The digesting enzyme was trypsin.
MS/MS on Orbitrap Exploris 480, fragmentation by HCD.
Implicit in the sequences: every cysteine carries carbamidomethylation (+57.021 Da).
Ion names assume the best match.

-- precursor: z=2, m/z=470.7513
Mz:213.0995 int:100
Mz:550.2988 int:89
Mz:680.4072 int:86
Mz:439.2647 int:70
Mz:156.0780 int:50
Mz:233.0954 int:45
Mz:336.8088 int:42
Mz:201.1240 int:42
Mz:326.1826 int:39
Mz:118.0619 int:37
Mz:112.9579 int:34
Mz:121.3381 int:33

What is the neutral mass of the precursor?
With 1.00728 as the proton mass, (m/z − 1.00728) × 2 = 939.488 Da.

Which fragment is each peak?
156.0780 (y1), 213.0995 (y2), 233.0954 (a2), 326.1826 (y3), 439.2647 (y4), 550.2988 (y5-NH3), 680.4072 (y6)

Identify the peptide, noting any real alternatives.
EMLQLLGH
ID confidence: 99%

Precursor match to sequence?
That is an error of +3.5 ppm, since the calculated m/z is 470.7497.

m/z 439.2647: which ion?
At m/z 439.2647: y4, corresponding to the last 4 residues (LLGH), charge 1+.